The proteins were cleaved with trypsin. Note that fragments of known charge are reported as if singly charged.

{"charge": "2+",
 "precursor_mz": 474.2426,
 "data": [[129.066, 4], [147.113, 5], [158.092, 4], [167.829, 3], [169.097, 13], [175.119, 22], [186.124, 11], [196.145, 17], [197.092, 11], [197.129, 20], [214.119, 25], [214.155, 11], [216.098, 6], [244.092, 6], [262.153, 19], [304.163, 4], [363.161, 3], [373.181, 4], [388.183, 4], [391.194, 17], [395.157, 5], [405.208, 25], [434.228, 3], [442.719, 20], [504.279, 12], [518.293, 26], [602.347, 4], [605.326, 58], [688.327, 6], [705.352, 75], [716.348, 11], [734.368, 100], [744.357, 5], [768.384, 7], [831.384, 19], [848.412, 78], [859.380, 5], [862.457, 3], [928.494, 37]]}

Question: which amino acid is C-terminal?
Residue: arginine (R).

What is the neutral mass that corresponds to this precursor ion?
946.471 Da, i.e. (m/z − 1.00728) × 2.

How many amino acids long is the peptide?
It has 8 residues.

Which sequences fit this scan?
VNESLTER
Est. probability: 99%

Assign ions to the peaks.
158.092 (y1-NH3); 175.119 (y1); 186.124 (a2); 197.092 (b2-NH3); 214.119 (b2); 216.098 (internal NE-CO); 244.092 (internal NE); 304.163 (y2); 388.183 (y3-NH3); 405.208 (y3); 518.293 (y4); 605.326 (y5); 734.368 (y6); 831.384 (y7-NH3); 848.412 (y7)

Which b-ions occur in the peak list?
b2.

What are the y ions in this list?
y1, y2, y3, y4, y5, y6 and y7.